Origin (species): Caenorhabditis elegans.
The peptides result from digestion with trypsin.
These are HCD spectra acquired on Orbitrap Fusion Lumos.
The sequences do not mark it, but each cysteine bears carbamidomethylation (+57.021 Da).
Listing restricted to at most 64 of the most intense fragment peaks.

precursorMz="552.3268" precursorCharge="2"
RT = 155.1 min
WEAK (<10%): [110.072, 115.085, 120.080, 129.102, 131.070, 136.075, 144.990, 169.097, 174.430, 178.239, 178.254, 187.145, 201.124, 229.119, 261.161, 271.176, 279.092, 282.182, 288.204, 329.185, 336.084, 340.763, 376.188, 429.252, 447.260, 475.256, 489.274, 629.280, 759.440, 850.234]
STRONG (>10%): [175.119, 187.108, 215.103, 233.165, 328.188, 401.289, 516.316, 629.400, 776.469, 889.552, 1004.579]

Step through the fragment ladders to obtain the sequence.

Precursor m/z 552.3268 at 2+ works out to 1102.639 Da neutral mass.

Beginning at water plus a proton (19.018), read the y ions from the C-terminus:
y1 175.119: +156.101 = R
y2 288.204: +113.085 = L/I
y3 401.289: +113.085 = L/I
y4 516.316: +115.027 = D
y5 629.400: +113.084 = L/I
y6 776.469: +147.069 = F
y7 889.552: +113.083 = L/I
y8 1004.579: +115.027 = D
Beyond the last y ion, up to the whole peptide (MH+): 99.07 = V

In the b series, reading runs from the N-terminus and begins at a proton (1.007):
b2 215.103: +214.096 = a gap (could be D + V, in either order)
b3 328.188: +113.085 = L/I
b4 475.256: +147.068 = F

The matched peptide reads VDLFLDILR and has a calculated mass of 1102.639 Da. The masses do not tell L from I, so that choice is not read from the ladders.

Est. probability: 99%
Annotation: y1 = 175.119 | y2 = 288.204 | y3 = 401.289 | y4 = 516.316 | y5 = 629.400 | y6 = 776.469 | y7 = 889.552 | y8 = 1004.579 | b2 = 215.103 | b3 = 328.188 | b4 = 475.256 | y2-NH3 = 271.176 | y6-NH3 = 759.440 | a2 = 187.108 | a4 = 447.260 | internal DL-CO = 201.124 | internal DL = 229.119 | internal LF-CO = 233.165 | internal LF = 261.161 | internal DLF = 376.188 | internal DLFL = 489.274 | imm F = 120.080